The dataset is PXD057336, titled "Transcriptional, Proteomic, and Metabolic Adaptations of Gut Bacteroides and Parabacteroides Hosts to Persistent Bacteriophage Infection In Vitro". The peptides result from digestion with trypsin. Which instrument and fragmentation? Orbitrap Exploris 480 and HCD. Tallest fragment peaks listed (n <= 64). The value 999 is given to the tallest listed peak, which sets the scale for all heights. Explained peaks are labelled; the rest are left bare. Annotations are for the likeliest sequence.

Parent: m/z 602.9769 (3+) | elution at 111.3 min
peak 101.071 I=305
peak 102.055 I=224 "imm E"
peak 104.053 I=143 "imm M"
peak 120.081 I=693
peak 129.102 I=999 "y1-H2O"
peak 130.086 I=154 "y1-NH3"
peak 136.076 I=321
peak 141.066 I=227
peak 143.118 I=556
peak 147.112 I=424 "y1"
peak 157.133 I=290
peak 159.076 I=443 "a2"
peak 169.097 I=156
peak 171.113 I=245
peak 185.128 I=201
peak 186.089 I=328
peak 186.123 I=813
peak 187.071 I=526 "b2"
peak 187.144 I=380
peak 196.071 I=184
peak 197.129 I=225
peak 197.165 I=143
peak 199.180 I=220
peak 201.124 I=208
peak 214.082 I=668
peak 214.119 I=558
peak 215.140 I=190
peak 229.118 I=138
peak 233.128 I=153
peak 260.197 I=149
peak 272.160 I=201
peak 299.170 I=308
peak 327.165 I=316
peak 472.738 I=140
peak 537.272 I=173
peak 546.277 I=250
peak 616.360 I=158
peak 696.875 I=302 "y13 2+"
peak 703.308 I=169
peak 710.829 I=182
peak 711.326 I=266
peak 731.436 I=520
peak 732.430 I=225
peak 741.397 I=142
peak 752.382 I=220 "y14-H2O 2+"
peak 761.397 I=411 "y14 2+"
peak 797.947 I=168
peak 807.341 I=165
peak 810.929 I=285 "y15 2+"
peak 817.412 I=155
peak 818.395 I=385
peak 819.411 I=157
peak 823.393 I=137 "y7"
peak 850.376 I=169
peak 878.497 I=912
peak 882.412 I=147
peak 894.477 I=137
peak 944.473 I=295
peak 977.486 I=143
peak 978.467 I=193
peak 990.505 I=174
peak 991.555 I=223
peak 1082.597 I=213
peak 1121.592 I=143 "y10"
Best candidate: GEVESAIAKVEELMSSK (90%)
PTMs: none; Molecular formula: C76H131N19O29S; Calculated monoisotopic mass: 1805.9081 Da; Error: +0.4 ppm; Matched intensity: 24%; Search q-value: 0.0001; Measured neutral mass: 1805.909 Da; Order not shown by the fragments: G1-E2, S5-I7, A8-V10, E11-S16